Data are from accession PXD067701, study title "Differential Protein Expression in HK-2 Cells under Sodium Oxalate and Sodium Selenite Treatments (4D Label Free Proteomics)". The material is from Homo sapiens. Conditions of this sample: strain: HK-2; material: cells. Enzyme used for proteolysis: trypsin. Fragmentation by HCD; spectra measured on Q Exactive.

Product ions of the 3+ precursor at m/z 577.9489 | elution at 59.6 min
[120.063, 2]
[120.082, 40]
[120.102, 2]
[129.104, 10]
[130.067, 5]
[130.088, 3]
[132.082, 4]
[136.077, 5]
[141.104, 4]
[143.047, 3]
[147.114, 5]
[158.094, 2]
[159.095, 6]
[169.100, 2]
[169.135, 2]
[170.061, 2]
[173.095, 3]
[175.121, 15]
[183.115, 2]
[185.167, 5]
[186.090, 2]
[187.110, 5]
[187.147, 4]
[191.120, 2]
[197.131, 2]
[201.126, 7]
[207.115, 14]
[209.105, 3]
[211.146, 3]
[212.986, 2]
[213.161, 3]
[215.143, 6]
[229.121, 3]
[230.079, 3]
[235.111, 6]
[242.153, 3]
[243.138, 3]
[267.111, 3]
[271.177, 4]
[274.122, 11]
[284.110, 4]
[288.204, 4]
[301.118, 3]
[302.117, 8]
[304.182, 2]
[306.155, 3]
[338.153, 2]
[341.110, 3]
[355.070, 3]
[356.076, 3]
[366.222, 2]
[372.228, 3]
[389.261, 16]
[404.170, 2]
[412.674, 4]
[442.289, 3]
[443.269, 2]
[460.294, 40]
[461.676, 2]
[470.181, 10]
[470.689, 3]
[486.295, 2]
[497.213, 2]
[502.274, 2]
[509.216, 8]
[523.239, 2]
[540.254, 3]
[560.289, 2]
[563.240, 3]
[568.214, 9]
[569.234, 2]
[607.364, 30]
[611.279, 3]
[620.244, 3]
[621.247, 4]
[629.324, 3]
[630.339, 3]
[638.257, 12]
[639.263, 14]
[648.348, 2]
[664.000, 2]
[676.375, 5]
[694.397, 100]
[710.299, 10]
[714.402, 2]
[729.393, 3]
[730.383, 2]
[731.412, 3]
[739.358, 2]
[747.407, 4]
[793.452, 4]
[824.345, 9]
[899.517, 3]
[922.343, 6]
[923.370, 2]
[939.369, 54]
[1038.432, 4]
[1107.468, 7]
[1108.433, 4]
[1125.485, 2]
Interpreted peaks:
- 175.121: y(1) +R
- 288.204: y(2) +I
- 389.261: y(3) +T
- 460.294: y(4) +A
- 607.364: y(5) +F
- 304.182: y(5)²⁺
- 694.397: y(6) +S
- 302.117: b(2) +DW
- 568.214: b(4) +EH
- 639.263: b(5) +A
- 710.299: b(6) +A
- 824.345: b(7) +N
- 412.674: b(7)²⁺
- 939.369: b(8) +D
- 470.181: b(8)²⁺
- 1038.432: b(9) +V
- 1125.485: b(10) +S
- 563.240: b(10)²⁺
- 158.094: y(1)-NH3
- 271.177: y(2)-NH3
- 372.228: y(3)-NH3
- 442.289: y(4)-H2O
- 443.269: y(4)-NH3
- 676.375: y(6)-H2O
- 284.110: b(2)-H2O
- 621.247: b(5)-H2O
- 922.343: b(8)-NH3
- 461.676: b(8)-NH3²⁺
- 1107.468: b(10)-H2O
- 1108.433: b(10)-NH3
- 274.122: a(2)
- 169.100: internal VS-H2O
- 173.095: internal AT
- 186.090: internal AN
- 187.110: internal VS
- 187.147: internal TI-CO
- 197.131: internal TI-H2O
- 207.115: internal SF-CO
- 209.105: internal HA
- 215.143: internal TI
- 230.079: internal ND
- 235.111: internal SF
- 267.111: internal EH
- 301.118: internal AND
- 120.082: F immonium
- 159.095: W immonium
Best match: DWEHAANDVSFATIR (99%)
Modifications: none | Molecular formula: C76H110N22O25 | Mass error: +13.6 ppm | Cleavages seen: 12 of 14 | Source protein: Signal transducer and activator of transcription 1-alpha/beta (STAT1, P42224) | Residues: 42-56 | Species: Homo sapiens | Neutral mass: 1730.825 Da | Peptide ends: one end was not made by the enzyme | Order not fixed by the main ion series: D1-W2, E3-H4